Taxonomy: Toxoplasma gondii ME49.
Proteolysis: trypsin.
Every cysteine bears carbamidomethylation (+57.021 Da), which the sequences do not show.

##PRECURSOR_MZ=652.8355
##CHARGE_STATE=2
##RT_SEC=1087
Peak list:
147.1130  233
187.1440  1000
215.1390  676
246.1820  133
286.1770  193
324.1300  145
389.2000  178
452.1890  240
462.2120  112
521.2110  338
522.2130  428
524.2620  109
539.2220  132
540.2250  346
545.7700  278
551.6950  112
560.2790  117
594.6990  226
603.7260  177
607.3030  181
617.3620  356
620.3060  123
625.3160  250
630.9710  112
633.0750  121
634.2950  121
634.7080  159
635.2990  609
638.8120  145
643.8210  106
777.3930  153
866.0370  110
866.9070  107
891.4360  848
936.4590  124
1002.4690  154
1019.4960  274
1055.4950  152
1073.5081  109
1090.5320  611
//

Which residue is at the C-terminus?
Lysine (K)

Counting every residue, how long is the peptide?
Its length is 12 residues.

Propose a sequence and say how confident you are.
1. TLAQNCGTNVVK (prob. 0.99)

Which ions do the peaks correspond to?
147.1130 (y1) | 187.1440 (a2) | 215.1390 (b2) | 246.1820 (y2) | 286.1770 (b3) | 389.2000 (y7++) | 545.7700 (y10++) | 617.3620 (y6) | 777.3930 (y7) | 891.4360 (y8) | 1002.4690 (y9-NH3) | 1019.4960 (y9) | 1073.5081 (y10-NH3) | 1090.5320 (y10)

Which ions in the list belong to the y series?
y1, y2, y6, y7, y8, y9 and y10.

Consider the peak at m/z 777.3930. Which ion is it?
The ion y7 gives the peak at m/z 777.3930; it corresponds to the last 7 residues (CGTNVVK), charge 1+.

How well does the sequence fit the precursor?
With a calculated m/z of 652.8350, the error comes to +0.8 ppm.